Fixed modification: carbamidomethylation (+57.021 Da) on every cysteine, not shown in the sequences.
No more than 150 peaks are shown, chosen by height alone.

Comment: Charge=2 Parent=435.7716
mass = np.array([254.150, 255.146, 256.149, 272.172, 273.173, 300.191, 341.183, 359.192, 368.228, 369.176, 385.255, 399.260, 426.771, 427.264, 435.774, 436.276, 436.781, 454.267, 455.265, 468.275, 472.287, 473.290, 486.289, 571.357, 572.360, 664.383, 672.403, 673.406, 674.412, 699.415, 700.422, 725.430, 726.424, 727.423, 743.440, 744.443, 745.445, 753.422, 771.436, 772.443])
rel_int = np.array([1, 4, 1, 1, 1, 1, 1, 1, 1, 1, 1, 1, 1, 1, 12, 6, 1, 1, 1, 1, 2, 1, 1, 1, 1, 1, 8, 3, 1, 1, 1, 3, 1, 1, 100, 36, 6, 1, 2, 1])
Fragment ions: 435.774 precursor^2, 436.276 precursor^2 iso1, 255.146 y2-NH3, 472.287 y4, 272.172 y2, 571.357 y5, 300.191 b3, 436.781 precursor^2 iso2, 426.771 precursor-H2O^2, 368.228 y3-NH3, 399.260 b4, 385.255 y3, 572.360 y5 iso1, 473.290 y4 iso1, 256.149 y2-NH3 iso1, 486.289 b5, 468.275 b5-H2O, 427.264 precursor-NH3^2, 273.173 y2 iso1
Hits:
1. SLVVSLPR (good, 90%)
Mods: none
Molecular formula: C39H71N11O11
Theoretical neutral mass: 869.5335 Da
Matched intensity: 16%
Bond coverage: 4 of 7
Measured neutral mass: 869.529 Da

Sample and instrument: The sample was digested using trypsin. Spectra from Orbitrap Exploris 480.